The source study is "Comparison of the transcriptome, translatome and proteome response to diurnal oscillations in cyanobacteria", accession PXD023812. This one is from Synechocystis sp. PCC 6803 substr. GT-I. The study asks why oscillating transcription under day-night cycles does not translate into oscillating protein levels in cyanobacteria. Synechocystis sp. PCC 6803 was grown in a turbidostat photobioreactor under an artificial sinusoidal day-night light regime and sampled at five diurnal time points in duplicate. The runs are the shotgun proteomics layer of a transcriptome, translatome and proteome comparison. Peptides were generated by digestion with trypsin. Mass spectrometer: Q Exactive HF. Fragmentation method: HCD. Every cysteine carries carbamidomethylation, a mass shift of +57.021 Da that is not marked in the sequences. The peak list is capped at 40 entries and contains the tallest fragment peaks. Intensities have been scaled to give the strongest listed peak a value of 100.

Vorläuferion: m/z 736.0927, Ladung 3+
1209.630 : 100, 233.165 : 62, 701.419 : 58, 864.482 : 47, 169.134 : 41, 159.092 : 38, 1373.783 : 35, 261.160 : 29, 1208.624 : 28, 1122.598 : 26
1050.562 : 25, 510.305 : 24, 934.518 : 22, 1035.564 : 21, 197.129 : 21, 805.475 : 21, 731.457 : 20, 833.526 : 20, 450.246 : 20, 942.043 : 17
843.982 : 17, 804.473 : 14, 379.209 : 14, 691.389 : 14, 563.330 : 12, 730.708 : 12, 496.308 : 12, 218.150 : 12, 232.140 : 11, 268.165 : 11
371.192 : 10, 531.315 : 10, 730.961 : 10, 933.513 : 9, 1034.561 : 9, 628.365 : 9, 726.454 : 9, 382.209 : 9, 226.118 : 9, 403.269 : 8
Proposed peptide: (-17.03)-QLVPVANKPILWYGIEAIAK, probable, 90%
PTMs: cyclisation to pyroglutamate on the N-terminus
Calculated monoisotopic mass: 2205.2562 Da
Precursor mass error: +0.0 ppm
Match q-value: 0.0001
Species: Synechocystis sp.
Measured neutral mass: 2205.256 Da
Order taken from the database: Q1-V3, P4-V5, A6-K8, P9-L11, G14-I15, E16-I18, A19-K20
Fragment annotation:
1209.630 : 100 = none, 233.165 : 62 = none, 701.419 : 58 = y7, 864.482 : 47 = y8, 169.134 : 41 = none, 159.092 : 38 = W immonium, 1373.783 : 35 = y12, 261.160 : 29 = none, 1208.624 : 28 = none, 1122.598 : 26 = none
1050.562 : 25 = y9, 510.305 : 24 = PILW internal, 934.518 : 22 = none, 1035.564 : 21 = none, 197.129 : 21 = a2, 805.475 : 21 = none, 731.457 : 20 = none, 833.526 : 20 = none, 450.246 : 20 = none, 942.043 : 17 = y17^2
843.982 : 17 = y15^2, 804.473 : 14 = none, 379.209 : 14 = none, 691.389 : 14 = none, 563.330 : 12 = none, 730.708 : 12 = none, 496.308 : 12 = none, 218.150 : 12 = y2, 232.140 : 11 = none, 268.165 : 11 = PVA internal
371.192 : 10 = GIEA internal, 531.315 : 10 = y5, 730.961 : 10 = none, 933.513 : 9 = none, 1034.561 : 9 = none, 628.365 : 9 = y17^3, 726.454 : 9 = none, 382.209 : 9 = PVAN internal, 226.118 : 9 = none, 403.269 : 8 = none
Another precursor seems to contribute: FLSSTELQIAFGR (2+, m/z 734.89): 232.140 y2, 261.160 b2, 379.209 y3, 450.246 y4, 563.330 y5, 691.389 y6, 804.473 y7, 933.513 y8, 1034.561 y9, 1208.624 y11